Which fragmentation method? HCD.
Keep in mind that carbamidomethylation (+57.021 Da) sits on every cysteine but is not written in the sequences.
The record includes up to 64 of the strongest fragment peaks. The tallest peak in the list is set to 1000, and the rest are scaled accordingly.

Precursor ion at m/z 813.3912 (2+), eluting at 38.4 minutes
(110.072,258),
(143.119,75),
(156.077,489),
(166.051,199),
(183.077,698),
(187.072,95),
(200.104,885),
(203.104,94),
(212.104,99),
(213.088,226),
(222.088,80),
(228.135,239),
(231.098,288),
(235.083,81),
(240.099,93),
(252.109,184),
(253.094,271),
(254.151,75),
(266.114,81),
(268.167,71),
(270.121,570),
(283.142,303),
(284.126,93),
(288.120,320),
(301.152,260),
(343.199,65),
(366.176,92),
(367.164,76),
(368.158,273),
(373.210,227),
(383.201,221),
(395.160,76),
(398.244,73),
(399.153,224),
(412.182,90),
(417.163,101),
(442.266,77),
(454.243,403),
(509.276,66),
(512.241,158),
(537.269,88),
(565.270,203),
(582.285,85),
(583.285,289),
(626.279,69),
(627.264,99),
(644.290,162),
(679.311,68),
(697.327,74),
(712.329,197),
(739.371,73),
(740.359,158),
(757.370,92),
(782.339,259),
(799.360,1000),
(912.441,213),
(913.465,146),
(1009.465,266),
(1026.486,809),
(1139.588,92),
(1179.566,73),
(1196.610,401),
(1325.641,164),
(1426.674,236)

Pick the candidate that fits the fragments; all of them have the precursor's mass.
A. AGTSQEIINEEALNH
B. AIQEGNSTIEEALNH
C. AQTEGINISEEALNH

AQTEGINISEEALNH, option C. Matches among the b and y ions: 6 for A, 6 for B and 13 for C.

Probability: 0.99
Fragment assignments:
imm. H 110.07
y1 156.08
b2-NH3 183.08
internal-EG 187.07
b2 200.10
internal-TE-CO 203.10
internal-TE-H2O 213.09
internal-IN 228.14
internal-TE 231.10
y2-H2O 252.11
y2-NH3 253.09
y2 270.12
b3-H2O 283.14
b3-NH3 284.13
internal-TEG 288.12
b3 301.15
y3-NH3 366.18
y3 383.20
internal-GINI 398.24
b4-H2O 412.18
internal-SEEA 417.16
y4 454.24
y5-H2O 565.27
b6-H2O 582.29
y5 583.29
y6 712.33
y7-NH3 782.34
y7 799.36
y8 912.44
y9-NH3 1009.47
y9 1026.49
y11-NH3 1179.57
y12 1325.64
y13 1426.67